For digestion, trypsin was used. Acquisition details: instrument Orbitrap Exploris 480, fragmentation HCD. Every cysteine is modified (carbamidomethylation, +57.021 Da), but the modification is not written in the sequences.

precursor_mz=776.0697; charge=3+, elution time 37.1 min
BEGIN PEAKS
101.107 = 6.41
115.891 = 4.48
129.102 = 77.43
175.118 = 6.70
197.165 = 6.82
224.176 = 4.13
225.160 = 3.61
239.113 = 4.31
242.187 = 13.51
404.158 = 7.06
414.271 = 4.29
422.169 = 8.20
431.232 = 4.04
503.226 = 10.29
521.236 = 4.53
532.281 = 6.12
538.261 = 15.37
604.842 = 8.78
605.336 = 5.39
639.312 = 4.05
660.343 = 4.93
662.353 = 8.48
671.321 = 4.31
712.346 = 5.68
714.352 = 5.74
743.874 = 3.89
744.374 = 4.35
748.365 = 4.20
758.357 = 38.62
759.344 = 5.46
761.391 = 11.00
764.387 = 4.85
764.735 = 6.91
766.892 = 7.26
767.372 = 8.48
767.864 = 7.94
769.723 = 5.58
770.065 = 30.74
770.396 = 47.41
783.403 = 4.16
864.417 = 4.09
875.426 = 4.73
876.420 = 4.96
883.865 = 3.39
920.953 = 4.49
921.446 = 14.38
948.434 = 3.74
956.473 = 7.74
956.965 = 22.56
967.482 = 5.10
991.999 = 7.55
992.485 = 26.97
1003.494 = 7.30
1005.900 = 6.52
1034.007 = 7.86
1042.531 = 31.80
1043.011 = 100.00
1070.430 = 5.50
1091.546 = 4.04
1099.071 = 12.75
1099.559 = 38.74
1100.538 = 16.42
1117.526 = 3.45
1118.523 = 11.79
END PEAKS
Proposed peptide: KLTAANGRPIADN(+0.98)QNTQTAGQR
Probability: 85%
Modified residues: deamidation on N13
Molecular formula: C94H160N34O35
Monoisotopic mass: 2325.1785 Da
Backbone bonds with an ion: 14 of 21
Measured neutral mass: 2325.187 Da
Annotated peaks:
mz,ion
1043.011,y20++
770.396,prec-NH3+++
1099.559,y21++
770.065,prec-H2O+++
992.485,y19++
956.965,y18++
921.446,y17++
242.187,b2
1118.523,y10
761.391,y7
604.842,b12++
662.353,b13++
1034.007,y20-H2O++
1003.494,y9
175.118,y1
101.107,a1
532.281,y5
660.343,y6
875.426,y8
744.374,y7-NH3
414.271,b4
783.403,b15++
224.176,b2-H2O
864.417,y16++
431.232,y4
948.434,y18-NH3++
225.160,b2-NH3